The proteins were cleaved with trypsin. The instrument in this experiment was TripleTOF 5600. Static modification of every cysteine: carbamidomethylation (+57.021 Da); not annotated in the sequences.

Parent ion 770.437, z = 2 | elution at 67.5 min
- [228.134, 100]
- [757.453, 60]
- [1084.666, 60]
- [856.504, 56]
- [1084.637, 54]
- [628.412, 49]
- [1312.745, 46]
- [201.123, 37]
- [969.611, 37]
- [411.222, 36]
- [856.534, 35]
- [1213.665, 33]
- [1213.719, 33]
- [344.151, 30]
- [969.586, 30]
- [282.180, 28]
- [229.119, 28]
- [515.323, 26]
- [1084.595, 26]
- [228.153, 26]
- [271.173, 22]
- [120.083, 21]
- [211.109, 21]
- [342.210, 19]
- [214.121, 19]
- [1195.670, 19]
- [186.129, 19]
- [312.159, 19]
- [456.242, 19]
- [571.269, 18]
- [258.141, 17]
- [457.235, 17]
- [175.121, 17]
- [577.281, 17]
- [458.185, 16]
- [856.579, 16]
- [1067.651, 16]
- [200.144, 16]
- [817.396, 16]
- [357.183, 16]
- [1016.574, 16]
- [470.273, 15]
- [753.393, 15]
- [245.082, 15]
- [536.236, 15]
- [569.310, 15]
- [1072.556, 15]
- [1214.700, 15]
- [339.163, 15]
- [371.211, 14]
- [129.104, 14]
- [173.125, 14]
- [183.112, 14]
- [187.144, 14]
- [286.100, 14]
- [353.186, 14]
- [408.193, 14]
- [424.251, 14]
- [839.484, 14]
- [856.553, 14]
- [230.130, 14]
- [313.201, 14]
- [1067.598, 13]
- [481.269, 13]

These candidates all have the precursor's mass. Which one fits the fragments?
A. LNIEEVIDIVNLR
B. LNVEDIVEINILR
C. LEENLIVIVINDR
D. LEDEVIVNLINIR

The answer is B. Ion matches (b and y): 3 for A, 12 for B, 1 for C and 3 for D.

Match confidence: secure
Fragment matches:
mz,ion
175.121,y(1)+
211.109,b(2)-NH3+
228.134,b(2)+
271.173,y(2)-NH3+
456.242,b(4)+
458.185,int. NVED
515.323,y(4)+
571.269,b(5)+
628.412,y(5)+
757.453,y(6)+
839.484,y(7)-NH3+
856.534,y(7)+
969.611,y(8)+
1067.598,y(9)-NH3+
1084.637,y(9)+
1195.670,y(10)-H2O+
1213.665,y(10)+
1312.745,y(11)+